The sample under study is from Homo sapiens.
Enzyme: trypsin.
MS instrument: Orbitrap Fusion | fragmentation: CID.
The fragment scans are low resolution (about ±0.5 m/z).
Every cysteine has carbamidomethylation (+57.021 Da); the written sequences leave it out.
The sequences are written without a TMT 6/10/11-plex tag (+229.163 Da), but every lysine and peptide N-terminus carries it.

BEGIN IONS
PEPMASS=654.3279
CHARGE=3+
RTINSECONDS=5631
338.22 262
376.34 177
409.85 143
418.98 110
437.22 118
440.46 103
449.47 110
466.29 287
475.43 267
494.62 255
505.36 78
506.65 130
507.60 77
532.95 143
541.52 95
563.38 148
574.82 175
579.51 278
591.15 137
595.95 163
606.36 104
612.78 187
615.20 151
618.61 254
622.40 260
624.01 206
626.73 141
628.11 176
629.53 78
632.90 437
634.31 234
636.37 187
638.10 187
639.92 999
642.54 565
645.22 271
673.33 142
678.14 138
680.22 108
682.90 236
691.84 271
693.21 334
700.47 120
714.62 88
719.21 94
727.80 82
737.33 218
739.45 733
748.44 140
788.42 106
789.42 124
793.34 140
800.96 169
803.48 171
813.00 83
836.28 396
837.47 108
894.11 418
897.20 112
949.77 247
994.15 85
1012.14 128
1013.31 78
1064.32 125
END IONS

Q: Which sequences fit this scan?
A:
1. VQDTYLDCGTLQYR - confident

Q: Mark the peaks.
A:
y2: 338.22
y7(2+): 449.47
y3: 466.29
b7(2+): 532.95
y9(2+): 563.38
y4: 579.51
b8(2+): 612.78
b4: 673.33
y5: 680.22
b10(2+): 691.84
y6: 737.33
b11-H2O(2+): 739.45
b11(2+): 748.44
b5: 836.28
b5 isotope: 837.47
b13(2+): 894.11